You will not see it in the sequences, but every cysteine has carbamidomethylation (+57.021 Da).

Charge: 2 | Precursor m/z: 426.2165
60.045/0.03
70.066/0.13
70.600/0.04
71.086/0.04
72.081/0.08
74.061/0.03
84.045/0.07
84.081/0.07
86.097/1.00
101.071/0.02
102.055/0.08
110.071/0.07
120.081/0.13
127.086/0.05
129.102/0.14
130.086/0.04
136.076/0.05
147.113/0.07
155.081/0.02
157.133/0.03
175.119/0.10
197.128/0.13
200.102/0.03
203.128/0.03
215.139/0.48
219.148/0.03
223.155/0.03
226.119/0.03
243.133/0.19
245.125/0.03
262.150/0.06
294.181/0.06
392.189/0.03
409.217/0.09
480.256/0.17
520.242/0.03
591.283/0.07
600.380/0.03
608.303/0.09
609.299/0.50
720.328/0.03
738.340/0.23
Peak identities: 175.12 [y1 +R] | 262.15 [y2 +S] | 409.22 [y3 +F] | 480.26 [y4 +A] | 609.30 [y5 +E] | 738.34 [y6 +E] | 243.13 [b2 +LE] | 245.13 [y2-NH3] | 392.19 [y3-NH3] | 591.28 [y5-H2O] | 720.33 [y6-H2O] | 215.14 [a2] | 60.05 [S immonium] | 84.05 [E-H2O immonium] | 86.10 [L/I immonium] | 102.06 [E immonium] | 120.08 [F immonium]
Putative peptide: LEEAFSR 0.99
Mods: none
Chemical formula: C37H58N10O13
Precursor mass error: -0.0 ppm
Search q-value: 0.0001
From protein: Leucine zipper protein 1 (LUZP1, Q86V48)
Order not shown by the fragments: none

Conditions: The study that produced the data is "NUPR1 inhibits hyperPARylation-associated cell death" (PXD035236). The sample is from Homo sapiens. Recorded for this sample: strain: MiaPaCa-2; material: cell lysate immunoprecipitate; genotype: GFP-NUPR1 overexpression; treatment: glucose starvation; time: 24 h; extract: anti-GFP immunoprecipitation (GFP-Trap). The protease used was trypsin. Instrument: Q Exactive Plus (fragmentation by HCD).